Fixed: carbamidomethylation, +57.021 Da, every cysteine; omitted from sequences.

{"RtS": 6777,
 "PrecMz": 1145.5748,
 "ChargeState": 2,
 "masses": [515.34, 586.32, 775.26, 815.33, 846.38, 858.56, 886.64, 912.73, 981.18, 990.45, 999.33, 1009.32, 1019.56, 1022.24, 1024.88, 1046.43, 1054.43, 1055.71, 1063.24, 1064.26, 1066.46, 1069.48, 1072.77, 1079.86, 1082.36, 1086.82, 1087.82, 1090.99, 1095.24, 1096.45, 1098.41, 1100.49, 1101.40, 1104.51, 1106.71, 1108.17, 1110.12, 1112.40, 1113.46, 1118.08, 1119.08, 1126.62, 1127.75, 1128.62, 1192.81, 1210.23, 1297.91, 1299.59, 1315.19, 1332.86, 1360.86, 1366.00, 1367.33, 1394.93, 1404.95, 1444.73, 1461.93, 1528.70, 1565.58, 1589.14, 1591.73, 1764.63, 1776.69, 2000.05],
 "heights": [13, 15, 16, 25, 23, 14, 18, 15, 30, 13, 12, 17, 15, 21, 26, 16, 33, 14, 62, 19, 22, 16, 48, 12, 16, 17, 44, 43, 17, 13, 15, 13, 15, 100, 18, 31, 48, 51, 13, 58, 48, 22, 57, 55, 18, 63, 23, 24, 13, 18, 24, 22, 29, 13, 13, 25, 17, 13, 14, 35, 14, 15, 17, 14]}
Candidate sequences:
* [Gln->pyro-Glu]-QVAAFAQFGSDLDAATQALLNR: 90%
Molecular formula: C101H156N28O33
Theoretical neutral mass: 2289.1390 Da
Bond coverage: 8 of 21
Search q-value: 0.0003
Measured neutral mass: 2289.135 Da
Residues the ladder does not order: Q1-Q7, G9-S10, D11-L12, D13-A14, T16-Q17, L19-R22
Peak labels:
1072.77	y10
1444.73	y14
815.33	y7
846.38	b8
886.64	y8
586.32	y5
1591.73	y15
515.34	y4
990.45	b10

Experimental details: Protein cleavage by trypsin. The technique used to fragment the peptides was CID. Low-resolution MS/MS; allow 0.5 m/z on fragment masses.